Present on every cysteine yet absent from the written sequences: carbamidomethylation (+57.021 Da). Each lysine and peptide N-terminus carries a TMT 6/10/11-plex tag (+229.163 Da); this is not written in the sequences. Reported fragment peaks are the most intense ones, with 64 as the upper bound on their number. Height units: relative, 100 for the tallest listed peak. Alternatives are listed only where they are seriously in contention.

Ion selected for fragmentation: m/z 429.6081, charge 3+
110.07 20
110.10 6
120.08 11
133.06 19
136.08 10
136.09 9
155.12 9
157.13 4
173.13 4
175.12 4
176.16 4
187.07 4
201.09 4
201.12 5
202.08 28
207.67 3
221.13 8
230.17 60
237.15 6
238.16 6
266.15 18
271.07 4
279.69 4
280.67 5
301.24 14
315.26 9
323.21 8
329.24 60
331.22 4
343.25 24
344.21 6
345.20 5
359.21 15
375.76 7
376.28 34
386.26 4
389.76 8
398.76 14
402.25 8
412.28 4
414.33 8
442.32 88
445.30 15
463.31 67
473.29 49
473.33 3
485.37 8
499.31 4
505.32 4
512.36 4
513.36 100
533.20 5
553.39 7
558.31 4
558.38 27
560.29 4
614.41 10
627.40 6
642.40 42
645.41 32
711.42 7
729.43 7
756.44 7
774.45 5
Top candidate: VIAESLS[-18.0106]K
Est. probability: 0.55
Also possible: none
Peak identities:
513.36	b3
442.32	b2
230.17	cleaved tag
329.24	b1
642.40	b4
376.28	y1
645.41	y4
558.38	y3
445.30	y2
301.24	a1
614.41	a4
414.33	a2
323.21	y4 2+
485.37	a3
756.44	y5-H2O
729.43	b5
711.42	b5-H2O
627.40	y4-H2O
774.45	y5
201.12	internal SL
279.69	y3 2+
173.13	internal SL-CO
201.09	internal AE

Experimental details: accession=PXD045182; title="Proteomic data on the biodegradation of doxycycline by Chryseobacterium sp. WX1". Species: Chryseobacterium sp. P567. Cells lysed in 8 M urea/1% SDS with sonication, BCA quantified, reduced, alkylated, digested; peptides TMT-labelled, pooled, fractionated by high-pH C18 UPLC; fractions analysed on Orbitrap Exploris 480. Experimental condition: strain: WX1; material: cells; time: 24 h; medium: doxycycline degradation medium. Digestion: trypsin. Note that the data were acquired on Orbitrap Exploris 480 with HCD fragmentation.